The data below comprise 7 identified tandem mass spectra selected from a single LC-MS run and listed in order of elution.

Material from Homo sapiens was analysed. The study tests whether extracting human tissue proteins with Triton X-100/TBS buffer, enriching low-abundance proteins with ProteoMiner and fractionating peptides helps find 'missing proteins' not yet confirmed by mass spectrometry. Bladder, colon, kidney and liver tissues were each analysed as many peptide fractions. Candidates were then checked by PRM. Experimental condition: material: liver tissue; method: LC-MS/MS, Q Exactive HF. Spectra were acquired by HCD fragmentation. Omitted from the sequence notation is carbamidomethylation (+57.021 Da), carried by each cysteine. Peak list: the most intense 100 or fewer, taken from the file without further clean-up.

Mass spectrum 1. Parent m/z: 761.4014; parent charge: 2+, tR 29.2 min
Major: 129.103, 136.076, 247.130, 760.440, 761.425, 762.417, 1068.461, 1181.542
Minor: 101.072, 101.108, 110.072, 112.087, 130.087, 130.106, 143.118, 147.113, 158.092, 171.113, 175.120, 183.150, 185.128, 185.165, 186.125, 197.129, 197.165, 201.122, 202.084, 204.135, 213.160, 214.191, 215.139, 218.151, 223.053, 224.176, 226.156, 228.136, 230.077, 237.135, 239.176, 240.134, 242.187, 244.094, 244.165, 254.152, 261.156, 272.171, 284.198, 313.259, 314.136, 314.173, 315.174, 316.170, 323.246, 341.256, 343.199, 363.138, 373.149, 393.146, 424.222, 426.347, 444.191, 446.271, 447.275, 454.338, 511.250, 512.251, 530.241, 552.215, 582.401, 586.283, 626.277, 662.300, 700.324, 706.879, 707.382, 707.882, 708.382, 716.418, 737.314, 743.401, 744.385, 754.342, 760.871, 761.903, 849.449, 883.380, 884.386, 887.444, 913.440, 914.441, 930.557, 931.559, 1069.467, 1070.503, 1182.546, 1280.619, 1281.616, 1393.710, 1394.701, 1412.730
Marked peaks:
mz,ion
147.113,y1
204.135,y2
261.156,y3
424.222,y4
511.250,y5
626.277,y6
754.342,y7
883.380,y8
1068.461,y10
1181.542,y11
1280.619,y12
1393.710,y13
242.187,b2
341.256,b3
454.338,b4
129.103,y1-H2O
130.087,y1-NH3
186.125,y2-H2O
737.314,y7-NH3
224.176,b2-H2O
323.246,b3-H2O
101.108,a1
214.191,a2
313.259,a3
426.347,a4
101.072,imm(Q)
136.076,imm(Y)
130.106,y1-H2O 13C
512.251,y5 13C
884.386,y8 13C
1069.467,y10 13C
1182.546,y11 13C
1281.616,y12 13C
Sequence: KIVLGQEQDSYGGK (prob. 99%)
Formula: C66H108N18O23 | Theoretical neutral mass: 1520.7835 Da | Intensity explained: 34%

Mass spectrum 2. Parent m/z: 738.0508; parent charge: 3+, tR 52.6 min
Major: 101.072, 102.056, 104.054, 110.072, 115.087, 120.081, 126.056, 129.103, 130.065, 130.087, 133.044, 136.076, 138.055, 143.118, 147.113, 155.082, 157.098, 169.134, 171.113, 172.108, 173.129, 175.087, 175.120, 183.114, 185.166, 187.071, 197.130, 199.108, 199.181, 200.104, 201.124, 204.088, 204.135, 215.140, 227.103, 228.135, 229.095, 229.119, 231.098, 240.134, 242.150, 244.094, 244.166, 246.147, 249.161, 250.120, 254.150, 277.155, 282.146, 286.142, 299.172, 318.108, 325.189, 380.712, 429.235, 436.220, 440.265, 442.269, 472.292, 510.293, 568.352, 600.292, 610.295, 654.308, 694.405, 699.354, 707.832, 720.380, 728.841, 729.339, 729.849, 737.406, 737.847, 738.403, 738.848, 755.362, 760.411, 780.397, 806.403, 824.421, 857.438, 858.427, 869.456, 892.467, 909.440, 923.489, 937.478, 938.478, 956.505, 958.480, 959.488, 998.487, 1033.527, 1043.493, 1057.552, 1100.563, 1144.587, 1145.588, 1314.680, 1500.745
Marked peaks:
mz,ion
147.113,y1
204.135,y2
440.265,y4
600.292,y5
699.354,y6
857.438,y8
958.480,y9
1057.552,y10
1144.587,y11
1314.680,y13
1500.745,y15
200.104,b2
299.172,b3
1033.527,b21 2+
129.103,y1-H2O
130.087,y1-NH3
806.403,y16-NH3 2+
282.146,b3-NH3
937.478,b10-H2O
101.072,a1
172.108,a2
242.150,int AVA
244.094,int GEG
102.056,imm(E)
110.072,imm(H)
133.044,imm(C(cam))
938.478,b10-H2O 13C
959.488,y9 13C
1145.588,y11 13C
Sequence: QAVATLQGEGLSVTGTVCHVGK (prob. 99%)
Formula: C93H158N28O32S | Theoretical neutral mass: 2211.1318 Da | Intensity explained: 32%

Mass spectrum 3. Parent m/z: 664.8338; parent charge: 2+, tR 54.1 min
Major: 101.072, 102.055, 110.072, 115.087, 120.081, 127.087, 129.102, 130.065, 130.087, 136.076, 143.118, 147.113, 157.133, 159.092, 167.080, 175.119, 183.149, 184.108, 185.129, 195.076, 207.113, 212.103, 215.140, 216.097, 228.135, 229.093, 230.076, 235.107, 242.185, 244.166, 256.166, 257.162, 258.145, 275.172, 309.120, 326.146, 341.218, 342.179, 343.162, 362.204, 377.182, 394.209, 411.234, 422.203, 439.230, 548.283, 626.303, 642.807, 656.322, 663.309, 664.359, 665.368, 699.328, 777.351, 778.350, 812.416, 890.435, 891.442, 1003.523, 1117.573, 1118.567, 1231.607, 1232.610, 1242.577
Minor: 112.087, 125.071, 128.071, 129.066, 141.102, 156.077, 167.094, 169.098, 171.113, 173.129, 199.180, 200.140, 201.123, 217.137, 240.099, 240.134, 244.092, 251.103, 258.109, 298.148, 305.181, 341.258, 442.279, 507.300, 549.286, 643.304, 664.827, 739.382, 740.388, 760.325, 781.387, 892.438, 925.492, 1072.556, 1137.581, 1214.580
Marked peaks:
mz,ion
147.113,y1
275.172,y2
362.204,y3
548.283,y4
777.351,y6
890.435,y7
1003.523,y8
1117.573,y9
1231.607,y10
212.103,b2
326.146,b3
439.230,b4
781.387,b7
129.102,y1-H2O
130.087,y1-NH3
257.162,y2-H2O
258.145,y2-NH3
760.325,y6-NH3
1214.580,y10-NH3
195.076,b2-NH3
309.120,b3-NH3
422.203,b4-NH3
184.108,a2
298.148,a3
411.234,a4
656.322,precursor-NH3 2+
200.140,int NL-CO
216.097,int SQ
228.135,int NL
229.093,int NN
230.076,int ND
341.218,int NLL
342.179,int NNL
343.162,int LND
101.072,imm(Q)
159.092,imm(W)
549.286,y4 13C
778.350,y6 13C
891.442,y7 13C
892.438,y7 13C2
1118.567,y9 13C
1232.610,y10 13C
Sequence: PNNLLNDWSQK (prob. 99%)
Formula: C58H89N17O19 | Theoretical neutral mass: 1327.6521 Da | Intensity explained: 55%

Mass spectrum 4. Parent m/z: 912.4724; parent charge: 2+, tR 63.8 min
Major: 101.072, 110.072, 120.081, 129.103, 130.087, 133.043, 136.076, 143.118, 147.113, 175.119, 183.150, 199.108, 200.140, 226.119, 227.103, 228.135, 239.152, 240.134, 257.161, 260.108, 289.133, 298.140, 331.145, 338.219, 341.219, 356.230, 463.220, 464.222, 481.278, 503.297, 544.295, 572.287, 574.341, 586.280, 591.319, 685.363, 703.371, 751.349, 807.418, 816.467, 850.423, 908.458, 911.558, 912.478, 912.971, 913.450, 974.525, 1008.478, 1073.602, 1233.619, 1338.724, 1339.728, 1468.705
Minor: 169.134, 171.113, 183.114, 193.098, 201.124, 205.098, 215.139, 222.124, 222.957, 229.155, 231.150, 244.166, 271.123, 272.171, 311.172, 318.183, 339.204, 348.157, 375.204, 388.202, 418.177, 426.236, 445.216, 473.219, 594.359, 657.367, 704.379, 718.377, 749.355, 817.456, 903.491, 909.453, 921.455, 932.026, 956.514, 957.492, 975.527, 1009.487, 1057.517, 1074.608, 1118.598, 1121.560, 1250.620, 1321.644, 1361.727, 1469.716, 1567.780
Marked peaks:
mz,ion
463.220,y4
591.319,y5
751.349,y6
850.423,y7
921.455,y8
1008.478,y9
1121.560,y10
1250.620,y11
1321.644,y12
1468.705,y13
1567.780,y14
257.161,b2
356.230,b3
503.297,b4
574.341,b5
703.371,b6
816.467,b7
903.491,b8
974.525,b9
1073.602,b10
1233.619,b11
1361.727,b12
348.157,y3-H2O
445.216,y4-H2O
239.152,b2-H2O
240.134,b2-NH3
338.219,b3-H2O
339.204,b3-NH3
685.363,b6-H2O
956.514,b9-H2O
957.492,b9-NH3
912.478,precursor 2+
298.140,int PEA
318.183,int VFA
331.145,int AVC
375.204,int QVF
388.202,int VCK
418.177,int SAVC
426.236,int KPEA
101.072,imm(Q)
120.081,imm(F)
133.043,imm(C(cam))
464.222,y4 13C
704.379,b6 13C
912.971,precursor 2+ 13C
975.527,b9 13C
1009.487,y9 13C
1074.608,b10 13C
1469.716,y13 13C
Sequence: KQVFAELSAVCKPEAF (prob. 99%)
Formula: C83H130N20O24S | Theoretical neutral mass: 1822.9288 Da | Intensity explained: 49%

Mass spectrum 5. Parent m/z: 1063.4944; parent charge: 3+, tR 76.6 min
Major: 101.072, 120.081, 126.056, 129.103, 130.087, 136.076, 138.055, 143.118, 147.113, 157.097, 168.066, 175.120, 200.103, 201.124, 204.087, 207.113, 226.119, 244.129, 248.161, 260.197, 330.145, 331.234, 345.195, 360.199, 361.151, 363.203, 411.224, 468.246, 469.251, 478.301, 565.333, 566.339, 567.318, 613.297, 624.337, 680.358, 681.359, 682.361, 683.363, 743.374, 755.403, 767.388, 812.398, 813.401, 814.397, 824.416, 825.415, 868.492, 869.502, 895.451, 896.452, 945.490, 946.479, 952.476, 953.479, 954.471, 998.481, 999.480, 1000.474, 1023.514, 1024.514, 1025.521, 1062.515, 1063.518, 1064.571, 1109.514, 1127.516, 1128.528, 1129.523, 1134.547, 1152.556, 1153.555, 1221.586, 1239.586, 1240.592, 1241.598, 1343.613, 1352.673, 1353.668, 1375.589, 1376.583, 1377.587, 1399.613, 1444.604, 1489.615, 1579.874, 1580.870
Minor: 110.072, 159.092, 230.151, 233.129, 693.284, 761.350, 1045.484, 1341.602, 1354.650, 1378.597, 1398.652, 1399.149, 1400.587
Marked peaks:
mz,ion
147.113,y1
248.161,y2
411.224,y3
468.246,y4
567.318,y5
624.337,y6
681.359,y7
812.398,y8
998.481,y9
1127.516,y10
129.103,y1-H2O
130.087,y1-NH3
230.151,y2-H2O
1109.514,y10-H2O
363.203,int AKY
101.072,imm(Q)
136.076,imm(Y)
159.092,imm(W)
469.251,y4 13C
682.361,y7 13C
683.363,y7 13C2
813.401,y8 13C
814.397,y8 13C2
999.480,y9 13C
1128.528,y10 13C
1129.523,y10 13C2
Sequence: (ac)-M(ox)AKYYASEIAGQTTSKCIEWMGGVGYTK (prob. 90%)
Formula: C140H214N34O45S3 | Theoretical neutral mass: 3187.4664 Da | Intensity explained: 34%

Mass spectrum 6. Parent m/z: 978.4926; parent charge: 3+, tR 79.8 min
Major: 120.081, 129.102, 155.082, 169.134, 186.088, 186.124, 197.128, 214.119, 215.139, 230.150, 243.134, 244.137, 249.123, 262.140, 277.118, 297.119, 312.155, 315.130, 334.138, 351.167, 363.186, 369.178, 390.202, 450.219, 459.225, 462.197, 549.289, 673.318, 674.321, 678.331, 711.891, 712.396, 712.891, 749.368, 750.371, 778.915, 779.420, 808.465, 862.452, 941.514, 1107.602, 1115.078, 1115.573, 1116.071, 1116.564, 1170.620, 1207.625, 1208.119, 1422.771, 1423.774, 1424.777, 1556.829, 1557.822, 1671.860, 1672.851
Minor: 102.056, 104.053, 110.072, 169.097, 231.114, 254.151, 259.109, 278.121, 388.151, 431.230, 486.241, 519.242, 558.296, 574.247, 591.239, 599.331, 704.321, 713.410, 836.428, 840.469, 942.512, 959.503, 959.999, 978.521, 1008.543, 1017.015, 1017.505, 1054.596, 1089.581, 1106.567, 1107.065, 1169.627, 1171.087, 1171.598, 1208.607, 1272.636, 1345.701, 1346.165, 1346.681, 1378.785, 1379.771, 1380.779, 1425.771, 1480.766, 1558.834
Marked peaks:
mz,ion
262.140,y2
363.186,y3
450.219,y4
549.289,y5
678.331,y6
749.368,y7
862.452,y8
1089.581,y10
1556.829,y14
778.915,y14 2+
1671.860,y15
836.428,y15 2+
959.503,y17 2+
1017.015,y18 2+
1115.078,y20 2+
1207.625,y22 2+
243.134,b2
390.202,b3
519.242,b4
704.321,b6
1106.567,y20-NH3 2+
215.139,a2
297.119,int EGQ-H2O
312.155,int PVD
315.130,int EGQ
334.138,int FEG
459.225,int PVDF
462.197,int FEGQ
558.296,int PVDFV
673.318,int PVDFVD
102.056,imm(E)
120.081,imm(F)
244.137,b2 13C
674.321,int PVDFVD 13C
750.371,y7 13C
779.420,y14 2+ 13C
959.999,y17 2+ 13C
1107.065,y20-NH3 2+ 13C
1115.573,y20 2+ 13C
1116.071,y20 2+ 13C2
1116.564,y20 2+ 13C3
1208.119,y22 2+ 13C
1557.822,y14 13C
1558.834,y14 13C2
1672.851,y15 13C
Sequence: IEFEGQPVDFVDPNKQNLIAEVSTKD with an M+1 precursor (prob. 90%)
Formula: C130H202N32O45 | Theoretical neutral mass: 2931.4502 Da | Intensity explained: 56%

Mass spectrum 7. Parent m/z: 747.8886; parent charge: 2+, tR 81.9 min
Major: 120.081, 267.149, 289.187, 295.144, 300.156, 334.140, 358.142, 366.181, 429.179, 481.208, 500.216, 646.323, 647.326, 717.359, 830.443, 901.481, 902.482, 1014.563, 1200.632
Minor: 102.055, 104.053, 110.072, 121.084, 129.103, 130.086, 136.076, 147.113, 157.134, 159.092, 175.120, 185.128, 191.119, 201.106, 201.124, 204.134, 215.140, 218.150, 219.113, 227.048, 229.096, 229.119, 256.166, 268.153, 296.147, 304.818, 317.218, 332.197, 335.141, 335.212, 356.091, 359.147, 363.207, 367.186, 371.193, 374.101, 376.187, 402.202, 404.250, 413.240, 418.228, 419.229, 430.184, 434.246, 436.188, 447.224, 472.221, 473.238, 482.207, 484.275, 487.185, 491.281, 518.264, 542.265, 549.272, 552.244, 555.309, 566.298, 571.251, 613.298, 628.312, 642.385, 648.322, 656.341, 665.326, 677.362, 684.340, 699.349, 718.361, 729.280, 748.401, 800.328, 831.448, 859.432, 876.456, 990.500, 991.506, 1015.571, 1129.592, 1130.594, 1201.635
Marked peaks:
mz,ion
147.113,y1
218.150,y2
289.187,y3
418.228,y4
549.272,y5
646.323,y6
717.359,y7
830.443,y8
901.481,y9
1014.563,y10
1129.592,y11
1200.632,y12
295.144,b2
366.181,b3
481.208,b4
665.326,b6
129.103,y1-H2O
130.086,y1-NH3
201.124,y2-NH3
628.312,y6-H2O
699.349,y7-H2O
267.149,a2
157.134,int IA-CO
185.128,int IA
191.119,int FA-CO
219.113,int FA
229.119,int DI
256.166,int ALA
300.156,int ADI
334.140,int FAD
358.142,int PME
371.193,int ADIA
413.240,int DIAL
429.179,int APME
447.224,int FADI
500.216,int PMEAA
102.055,imm(E)
104.053,imm(M)
120.081,imm(F)
121.084,imm(F) 13C
268.153,a2 13C
296.147,b2 13C
335.141,int FAD 13C
359.147,int PME 13C
367.186,b3 13C
430.184,int APME 13C
482.207,b4 13C
647.326,y6 13C
718.361,y7 13C
831.448,y8 13C
902.482,y9 13C
1015.571,y10 13C
1130.594,y11 13C
1201.635,y12 13C
Sequence: FFADIALAPMEAAK (prob. 99%)
Formula: C70H107N15O19S | Theoretical neutral mass: 1493.7588 Da | Intensity explained: 80%